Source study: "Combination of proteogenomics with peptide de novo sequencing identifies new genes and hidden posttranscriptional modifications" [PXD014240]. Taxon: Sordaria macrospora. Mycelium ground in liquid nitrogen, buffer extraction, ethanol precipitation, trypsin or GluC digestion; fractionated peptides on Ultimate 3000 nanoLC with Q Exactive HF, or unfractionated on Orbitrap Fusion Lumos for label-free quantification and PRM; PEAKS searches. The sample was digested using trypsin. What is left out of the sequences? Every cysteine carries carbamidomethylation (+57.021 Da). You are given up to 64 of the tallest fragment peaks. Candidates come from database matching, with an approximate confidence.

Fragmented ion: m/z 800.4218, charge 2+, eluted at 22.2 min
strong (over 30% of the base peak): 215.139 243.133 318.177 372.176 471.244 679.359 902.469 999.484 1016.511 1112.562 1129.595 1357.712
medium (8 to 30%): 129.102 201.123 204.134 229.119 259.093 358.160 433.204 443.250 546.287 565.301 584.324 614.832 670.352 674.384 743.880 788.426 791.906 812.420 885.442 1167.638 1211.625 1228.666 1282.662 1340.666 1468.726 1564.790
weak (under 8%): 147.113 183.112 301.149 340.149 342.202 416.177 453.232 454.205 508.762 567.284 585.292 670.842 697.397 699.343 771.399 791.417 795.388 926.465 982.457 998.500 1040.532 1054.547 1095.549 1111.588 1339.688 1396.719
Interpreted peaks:
mz,ion
129.102,y1-H2O
147.113,y1
201.123,int EV-CO
204.134,y2
215.139,a2
229.119,int EV
243.133,b2
259.093,int EE
301.149,y3-NH3
318.177,y3
340.149,int EEV-H2O
342.202,int EVL
358.160,int EEV
372.176,b3
416.177,y4-NH3
433.204,y4
443.250,a4
453.232,b4-H2O
471.244,b4
508.762,y9^2
546.287,y5
565.301,y10^2
584.324,b5
614.832,y11^2
670.352,y12-H2O^2
670.842,y12-NH3^2
674.384,y6
679.359,y12^2
743.880,y13^2
771.399,y7-NH3
788.426,y7
791.417,precursor-H2O^2
791.906,precursor-NH3^2
795.388,b7-NH3
812.420,b7
885.442,y8-NH3
902.469,y8
926.465,b8
998.500,y9-H2O
999.484,y9-NH3
1016.511,y9
1054.547,b9
1111.588,y10-H2O
1112.562,y10-NH3
1129.595,y10
1167.638,b10
1228.666,y11
1282.662,b11
1339.688,y12-H2O
1357.712,y12
1468.726,y13-H2O
Proposed sequence: IEEVLNNNKLDNGK
Chance of being right: 0.99
Modified residues: none | Elemental formula: C67H114N20O25 | Monoisotopic mass: 1598.8264 Da | Bond coverage: 13 of 13 | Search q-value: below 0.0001 | Taxon: Sordaria macrospora | Order taken from the database: none